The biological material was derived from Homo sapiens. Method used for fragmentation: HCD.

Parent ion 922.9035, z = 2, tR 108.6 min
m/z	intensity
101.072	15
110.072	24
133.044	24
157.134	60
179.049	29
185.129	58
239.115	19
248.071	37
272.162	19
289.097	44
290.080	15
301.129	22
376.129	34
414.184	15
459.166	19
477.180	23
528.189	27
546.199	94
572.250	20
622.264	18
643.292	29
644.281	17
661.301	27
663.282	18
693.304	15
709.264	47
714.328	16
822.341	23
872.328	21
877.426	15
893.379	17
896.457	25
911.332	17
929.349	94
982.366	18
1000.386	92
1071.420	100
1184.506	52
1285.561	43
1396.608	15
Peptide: ALSC(+57.02)QTLAAGYYHTEC(+57.02)
Estimated probability: 99%
Modifications: carbamidomethylation on C4 and carbamidomethylation on C16
Chemical formula: C78H117N21O27S2
Calculated monoisotopic mass: 1843.7869 Da
Matched intensity: 80%
Bonds covered: 11 of 15
From protein: Mucin-2 (MUC2, Q02817)
Position in protein: 781-796
Observed mass: 1843.792 Da
Fragment annotation: 101.072: Q immonium | 110.072: H immonium | 133.044: C(cam) immonium | 157.134: a2 | 179.049: y1 | 185.129: b2 | 239.115: internal-HT | 248.071: internal-SC(+57.02) | 272.162: b3 | 289.097: internal-C(+57.02)Q | 290.080: y2-H2O | 301.129: internal-YH | 376.129: internal-SC(+57.02)Q | 414.184: b4-H2O | 477.180: internal-SC(+57.02)QT | 528.189: y4-H2O | 546.199: y4 | 661.301: b6 | 709.264: y5 | 872.328: y6 | 911.332: y7-H2O | 929.349: y7 | 1000.386: y8 | 1071.420: y9 | 1184.506: y10 | 1285.561: y11